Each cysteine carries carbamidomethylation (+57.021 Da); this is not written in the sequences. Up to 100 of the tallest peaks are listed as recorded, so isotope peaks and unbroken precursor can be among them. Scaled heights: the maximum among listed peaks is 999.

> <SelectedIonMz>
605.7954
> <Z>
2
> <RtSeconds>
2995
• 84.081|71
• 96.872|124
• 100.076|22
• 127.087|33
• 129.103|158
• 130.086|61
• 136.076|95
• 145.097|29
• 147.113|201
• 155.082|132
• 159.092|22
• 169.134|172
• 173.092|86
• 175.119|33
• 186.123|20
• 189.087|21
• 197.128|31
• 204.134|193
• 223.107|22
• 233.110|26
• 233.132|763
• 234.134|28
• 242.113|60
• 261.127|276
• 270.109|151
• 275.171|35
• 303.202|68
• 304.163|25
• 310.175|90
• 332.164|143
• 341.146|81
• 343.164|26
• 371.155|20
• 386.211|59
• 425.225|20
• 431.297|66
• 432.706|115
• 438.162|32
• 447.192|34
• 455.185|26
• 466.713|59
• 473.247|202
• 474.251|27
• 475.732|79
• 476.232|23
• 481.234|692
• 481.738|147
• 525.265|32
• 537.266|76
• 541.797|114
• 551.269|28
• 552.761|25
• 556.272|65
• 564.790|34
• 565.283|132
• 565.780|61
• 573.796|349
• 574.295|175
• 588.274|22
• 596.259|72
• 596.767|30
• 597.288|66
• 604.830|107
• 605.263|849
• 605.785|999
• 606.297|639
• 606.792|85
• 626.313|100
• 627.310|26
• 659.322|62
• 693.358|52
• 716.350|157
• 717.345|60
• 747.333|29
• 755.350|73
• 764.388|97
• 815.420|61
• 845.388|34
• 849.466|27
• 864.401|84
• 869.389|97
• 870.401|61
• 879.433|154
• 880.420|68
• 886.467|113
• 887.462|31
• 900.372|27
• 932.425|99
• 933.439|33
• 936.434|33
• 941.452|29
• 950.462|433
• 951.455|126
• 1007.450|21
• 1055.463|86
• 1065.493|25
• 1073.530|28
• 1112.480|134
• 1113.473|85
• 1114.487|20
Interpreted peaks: 84.081 immonium K-NH3, 129.103 y1-H2O, 130.086 y1-NH3, 147.113 y1, 186.123 y2-H2O, 197.128 b2-CH4SO, 204.134 y2, 233.132 a2, 234.134 a2 iso1, 261.127 b2, 303.202 y3, 304.163 a3, 332.164 b3, 431.297 y4, 447.192 b4, 475.732 y9^2, 476.232 y9^2 iso1, 573.796 p-CH4SO^2, 574.295 p-CH4SO^2 iso1, 597.288 p-NH3^2, 693.358 y6, 764.388 y7, 815.420 y8-CH4SO, 879.433 y8, 886.467 y9-CH4SO, 950.462 y9, 1007.450 b9
Candidate peptides:
1) M[Oxidation]IADAM[Oxidation]DKVGK (99%)
Chemical formula: C49H87N13O18S2 | Theoretical neutral mass: 1209.5733 Da | Error: +2.4 ppm | Share of listed intensity explained: 33%

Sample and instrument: Experimental condition: organism: Synechococcus; treatment: cyanophage infection. The sample was digested using trypsin. Fragmentation was carried out by HCD, with Q Exactive as the instrument.